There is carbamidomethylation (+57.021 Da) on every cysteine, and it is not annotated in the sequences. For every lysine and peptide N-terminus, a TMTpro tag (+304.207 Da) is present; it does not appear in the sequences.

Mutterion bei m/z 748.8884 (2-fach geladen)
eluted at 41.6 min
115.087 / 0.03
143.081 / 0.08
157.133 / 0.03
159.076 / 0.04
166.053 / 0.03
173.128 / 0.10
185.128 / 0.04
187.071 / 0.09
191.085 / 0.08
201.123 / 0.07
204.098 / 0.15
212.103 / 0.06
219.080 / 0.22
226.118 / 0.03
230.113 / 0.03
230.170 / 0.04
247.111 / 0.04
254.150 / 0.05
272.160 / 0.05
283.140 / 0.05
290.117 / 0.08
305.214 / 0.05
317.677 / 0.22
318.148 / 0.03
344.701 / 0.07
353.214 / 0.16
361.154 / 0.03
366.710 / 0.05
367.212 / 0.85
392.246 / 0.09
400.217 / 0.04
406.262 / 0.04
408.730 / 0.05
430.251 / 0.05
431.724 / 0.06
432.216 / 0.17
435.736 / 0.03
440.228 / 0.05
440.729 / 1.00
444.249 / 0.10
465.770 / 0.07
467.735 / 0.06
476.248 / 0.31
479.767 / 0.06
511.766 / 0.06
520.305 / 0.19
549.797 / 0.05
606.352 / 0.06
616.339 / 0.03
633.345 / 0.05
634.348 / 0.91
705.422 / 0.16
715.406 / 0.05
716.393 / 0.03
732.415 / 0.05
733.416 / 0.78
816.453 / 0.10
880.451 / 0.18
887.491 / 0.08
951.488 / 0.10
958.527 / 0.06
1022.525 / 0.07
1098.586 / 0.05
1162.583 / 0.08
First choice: SQNVM[Oxidation]AAASIAN
Estimated confidence: secure, 99%
Molecular formula: C55[13C]7H106N16[15N]2O22S
Precursor error: -0.2 ppm
Intensity explained: 44%
Cleavages seen: 8 of 11
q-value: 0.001
Species: Homo sapiens
Cleavage: one end was not made by the enzyme
Order not shown by the fragments: A8-I10, A11-N12
Assigned peaks:
| m/z | ion |
|---|---|
| 634.348 | b3 |
| 733.416 | b4 |
| 520.305 | b2 |
| 880.451 | b5 |
| 705.422 | a4 |
| 204.098 | y2 |
| 816.453 | b5-CH4SO |
| 951.488 | b6 |
| 187.071 | y2-NH3 |
| 392.246 | b1 |
| 290.117 | int M[Oxidation]AA |
| 1162.583 | b9-H2O |
| 887.491 | b6-CH4SO |
| 1022.525 | b7 |
| 958.527 | b7-CH4SO |
| 606.352 | a3 |
| 212.103 | int AAS-H2O |
| 305.214 | tag ion |
| 715.406 | b4-H2O |
| 272.160 | int ASI |
| 254.150 | int ASI-H2O |
| 318.148 | int VM[Oxidation]A |
| 361.154 | int NVM[Oxidation] |
| 616.339 | b3-H2O |
| 230.113 | int AAS |
| 716.393 | b4-NH3 |

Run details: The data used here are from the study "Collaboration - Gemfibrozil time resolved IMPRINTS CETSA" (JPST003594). Species sampled: Homo sapiens. Sample conditions: strain: PC3; fraction: 8. Digested with trypsin. Measured on Q Exactive (HCD).